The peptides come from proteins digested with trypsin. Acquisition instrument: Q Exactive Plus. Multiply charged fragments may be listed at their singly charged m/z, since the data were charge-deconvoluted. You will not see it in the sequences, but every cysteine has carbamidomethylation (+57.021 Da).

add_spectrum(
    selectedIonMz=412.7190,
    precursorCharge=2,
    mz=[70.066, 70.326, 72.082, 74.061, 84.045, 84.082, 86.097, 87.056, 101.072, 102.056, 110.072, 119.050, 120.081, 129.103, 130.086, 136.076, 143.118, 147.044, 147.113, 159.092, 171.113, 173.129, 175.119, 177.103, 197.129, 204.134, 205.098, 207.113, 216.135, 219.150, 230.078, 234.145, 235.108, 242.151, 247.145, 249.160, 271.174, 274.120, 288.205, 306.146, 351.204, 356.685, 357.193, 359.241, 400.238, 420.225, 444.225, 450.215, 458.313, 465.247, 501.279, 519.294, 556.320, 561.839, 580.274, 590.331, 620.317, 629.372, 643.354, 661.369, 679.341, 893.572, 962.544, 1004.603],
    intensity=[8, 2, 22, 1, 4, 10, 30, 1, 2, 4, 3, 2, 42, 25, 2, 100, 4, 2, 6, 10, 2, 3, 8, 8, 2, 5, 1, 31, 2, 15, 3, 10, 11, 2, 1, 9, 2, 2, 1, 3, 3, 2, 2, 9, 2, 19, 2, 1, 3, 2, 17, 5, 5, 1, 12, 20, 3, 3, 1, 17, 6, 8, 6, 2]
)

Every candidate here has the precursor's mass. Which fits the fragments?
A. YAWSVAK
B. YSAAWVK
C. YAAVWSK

YAAVWSK, choice C. Matched b and y ions stand at 4 for A, 2 for B and 8 for C.

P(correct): 0.99
Fragment assignments:
136.076 imm(Y)
207.113 a2
129.103 y1-H2O
72.082 imm(V)
590.331 y5
420.225 y3
661.369 y6
501.279 y4-H2O
235.108 b2
234.145 y2
159.092 imm(W)
84.082 imm(K-NH3)
147.113 y1
519.294 y4
143.118 AV-CO internal
306.146 b3
216.135 y2-H2O
171.113 AV internal
130.086 y1-NH3
357.193 AVW internal
242.151 AAV internal
444.225 AVWS internal
274.120 WS internal
643.354 y6-H2O